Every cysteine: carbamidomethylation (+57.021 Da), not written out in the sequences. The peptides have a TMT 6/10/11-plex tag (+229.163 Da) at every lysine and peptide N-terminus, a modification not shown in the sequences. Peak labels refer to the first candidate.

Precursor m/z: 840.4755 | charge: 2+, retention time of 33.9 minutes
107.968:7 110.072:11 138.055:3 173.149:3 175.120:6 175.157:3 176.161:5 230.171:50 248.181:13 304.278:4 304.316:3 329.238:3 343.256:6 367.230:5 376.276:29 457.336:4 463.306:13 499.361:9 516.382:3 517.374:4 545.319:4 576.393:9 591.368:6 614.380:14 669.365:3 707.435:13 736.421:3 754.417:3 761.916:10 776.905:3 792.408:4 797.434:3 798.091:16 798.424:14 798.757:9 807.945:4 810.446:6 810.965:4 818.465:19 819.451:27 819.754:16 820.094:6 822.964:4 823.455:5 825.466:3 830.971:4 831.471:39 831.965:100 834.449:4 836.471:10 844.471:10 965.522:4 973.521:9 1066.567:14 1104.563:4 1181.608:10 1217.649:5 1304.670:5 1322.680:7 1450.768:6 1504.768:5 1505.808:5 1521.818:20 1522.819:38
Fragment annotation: 230.17 = tag ion | 343.26 = b1 | 376.28 = y1 | 463.31 = y2 | 499.36 = b2 | 576.39 = y3 | 614.38 = b3 | 707.44 = y4 | 818.47 = y5-H2O | 819.45 = y5-NH3 | 831.47 = p-H2O^2 | 831.97 = p-NH3^2 | 836.47 = y5 | 844.47 = b5 | 965.52 = y6 | 973.52 = b6 | 1066.57 = y7 | 1104.56 = b7 | 1181.61 = y8 | 1217.65 = b8 | 1304.67 = b9
Best hit: LRDTEEMLSK
Assignment confidence: 0.99
Mods: only the fixed ones
Error: +2.1 ppm
Explained intensity: 58%
Bonds covered: 9 of 9
Observed mass: 1678.936 Da

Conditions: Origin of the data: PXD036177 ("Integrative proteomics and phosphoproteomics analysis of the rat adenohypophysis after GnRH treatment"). Sampled organism(s): Rattus norvegicus. Experimental condition: material: adenohypophysis; multiplexed conditions: negative control and GnRH (gonadorelin) treated. Enzyme: trypsin. Instrument: Q Exactive HF (fragmentation by HCD).